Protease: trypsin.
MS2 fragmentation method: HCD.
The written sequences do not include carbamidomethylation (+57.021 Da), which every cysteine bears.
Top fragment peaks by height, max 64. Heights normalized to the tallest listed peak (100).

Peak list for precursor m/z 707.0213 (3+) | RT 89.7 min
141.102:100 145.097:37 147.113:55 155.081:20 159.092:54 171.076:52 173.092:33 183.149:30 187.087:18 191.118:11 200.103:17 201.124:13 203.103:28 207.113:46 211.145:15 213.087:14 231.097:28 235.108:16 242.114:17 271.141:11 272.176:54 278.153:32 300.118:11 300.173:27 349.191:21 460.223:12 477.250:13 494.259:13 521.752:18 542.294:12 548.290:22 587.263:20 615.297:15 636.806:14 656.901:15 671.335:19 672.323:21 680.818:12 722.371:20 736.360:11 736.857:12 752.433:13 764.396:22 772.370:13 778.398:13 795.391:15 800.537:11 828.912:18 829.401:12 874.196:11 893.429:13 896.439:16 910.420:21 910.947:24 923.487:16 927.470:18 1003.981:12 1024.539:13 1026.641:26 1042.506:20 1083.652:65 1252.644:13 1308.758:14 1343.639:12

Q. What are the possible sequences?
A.
1) IWYEHRLIDDMVAQAMK (secure, 99%)

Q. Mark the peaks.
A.
147.113,y1
159.092,W immonium
271.141,int. AQA
272.176,a2
278.153,y2
300.173,b2
349.191,y3
460.223,y4-NH3
477.250,y4
548.290,y5
671.335,b10++
736.857,b11++
764.396,y13++
778.398,y7
828.912,y14++
893.429,y8

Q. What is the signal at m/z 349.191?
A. The identity of the m/z 349.191 peak is y3: the last 3 residues (AMK), charge 1+.